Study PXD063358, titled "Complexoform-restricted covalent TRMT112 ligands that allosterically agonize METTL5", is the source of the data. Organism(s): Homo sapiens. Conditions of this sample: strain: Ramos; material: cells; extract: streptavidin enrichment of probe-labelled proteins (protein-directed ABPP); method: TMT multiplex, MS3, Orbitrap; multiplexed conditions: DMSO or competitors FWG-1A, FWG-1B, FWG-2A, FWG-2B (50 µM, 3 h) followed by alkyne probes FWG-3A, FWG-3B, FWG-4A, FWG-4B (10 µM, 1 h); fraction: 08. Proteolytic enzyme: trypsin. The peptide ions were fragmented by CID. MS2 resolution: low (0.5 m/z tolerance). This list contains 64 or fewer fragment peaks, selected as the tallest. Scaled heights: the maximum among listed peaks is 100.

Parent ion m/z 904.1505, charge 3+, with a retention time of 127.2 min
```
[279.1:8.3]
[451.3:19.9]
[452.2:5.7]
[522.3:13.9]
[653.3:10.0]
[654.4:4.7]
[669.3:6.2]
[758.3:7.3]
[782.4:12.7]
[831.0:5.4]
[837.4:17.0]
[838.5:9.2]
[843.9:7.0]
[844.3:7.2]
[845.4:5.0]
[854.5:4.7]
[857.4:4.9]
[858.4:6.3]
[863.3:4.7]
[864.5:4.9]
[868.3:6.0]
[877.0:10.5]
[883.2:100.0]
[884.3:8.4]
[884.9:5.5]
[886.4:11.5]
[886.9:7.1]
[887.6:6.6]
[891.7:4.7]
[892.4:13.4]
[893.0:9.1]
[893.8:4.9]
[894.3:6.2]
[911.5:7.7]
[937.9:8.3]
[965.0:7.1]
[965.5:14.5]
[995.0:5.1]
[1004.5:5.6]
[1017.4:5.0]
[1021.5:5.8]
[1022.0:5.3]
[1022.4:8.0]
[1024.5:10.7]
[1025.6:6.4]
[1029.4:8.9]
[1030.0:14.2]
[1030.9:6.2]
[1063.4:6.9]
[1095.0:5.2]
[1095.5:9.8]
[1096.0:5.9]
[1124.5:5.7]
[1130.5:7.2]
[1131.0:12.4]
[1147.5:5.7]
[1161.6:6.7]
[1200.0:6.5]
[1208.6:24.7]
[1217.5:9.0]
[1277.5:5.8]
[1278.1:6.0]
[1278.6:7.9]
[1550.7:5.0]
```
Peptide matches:
1. [+304.2071]-LGM[+15.9949]TNPPYILEHLEEMAK[+304.2071], probability 99%
Modifications: a TMTpro tag on the N-terminus, oxidation on M3 and a TMTpro tag on K18 | Calculated mass: 2709.4367 Da | Error: -2.6 ppm | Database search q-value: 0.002 | Protein match: Threonylcarbamoyladenosine tRNA methylthiotransferase (CDKAL1, Q5VV42) | Protein's organism: Homo sapiens | Order not fixed by the main ion series: G2-N5, P6-E11
Ion assignments:
- y1, 451.3
- y1+i, 452.2
- y2, 522.3
- y3, 653.3
- y4, 782.4
- b5, 837.4
- b5+i, 838.5
- b12^2, 843.9
- y5-NH3, 894.3
- y5, 911.5
- y13^2, 937.9
- b14^2, 965.5
- y6, 1024.5
- y6+i, 1025.6
- b15^2, 1030.0
- b16^2, 1095.5
- b17^2, 1131.0
- y17^2, 1147.5
- y7, 1161.6